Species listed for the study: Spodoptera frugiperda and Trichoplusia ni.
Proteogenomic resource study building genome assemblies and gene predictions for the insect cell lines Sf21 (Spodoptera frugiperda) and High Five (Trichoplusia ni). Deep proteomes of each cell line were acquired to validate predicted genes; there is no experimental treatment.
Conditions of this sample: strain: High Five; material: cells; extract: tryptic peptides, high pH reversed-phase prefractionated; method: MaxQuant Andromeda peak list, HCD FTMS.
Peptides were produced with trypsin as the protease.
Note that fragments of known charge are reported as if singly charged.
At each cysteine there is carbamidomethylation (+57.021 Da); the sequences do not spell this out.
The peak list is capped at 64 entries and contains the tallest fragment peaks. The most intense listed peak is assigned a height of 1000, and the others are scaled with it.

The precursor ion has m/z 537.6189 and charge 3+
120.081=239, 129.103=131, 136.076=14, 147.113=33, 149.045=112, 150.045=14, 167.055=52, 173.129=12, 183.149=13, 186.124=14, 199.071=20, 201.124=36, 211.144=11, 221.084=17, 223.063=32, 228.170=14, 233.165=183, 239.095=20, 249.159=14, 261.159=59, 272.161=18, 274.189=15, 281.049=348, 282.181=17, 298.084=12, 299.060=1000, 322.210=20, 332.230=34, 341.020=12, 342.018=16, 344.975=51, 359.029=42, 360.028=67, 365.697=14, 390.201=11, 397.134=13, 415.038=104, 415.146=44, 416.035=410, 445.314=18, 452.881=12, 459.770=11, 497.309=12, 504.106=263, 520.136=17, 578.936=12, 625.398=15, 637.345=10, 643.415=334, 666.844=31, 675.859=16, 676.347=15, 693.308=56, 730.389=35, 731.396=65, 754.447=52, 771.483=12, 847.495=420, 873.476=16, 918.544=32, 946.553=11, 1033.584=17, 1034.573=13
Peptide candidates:
  FLESTDFQPTIGKK | confident, 99%
Formula: C74H115N17O23
Error: -0.2 ppm
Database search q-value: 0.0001
Order taken from the database: F1-L2, S4-T5, P9-T10, G12-K13
Fragment assignments: 147.113 (y1+), 332.230 (y3+), 445.314 (y4+), 643.415 (y6+), 322.210 (y6++), 771.483 (y7+), 918.544 (y8+), 459.770 (y8++), 1033.584 (y9+), 675.859 (y12++), 261.159 (b2+), 390.201 (b3+), 693.308 (b6+), 129.103 (y1-H2O+), 625.398 (y6-H2O+), 754.447 (y7-NH3+), 666.844 (y12-H2O++), 233.165 (a2+), 272.161 (internal TIG), 497.309 (internal PTIGK), 120.081 (imm. F)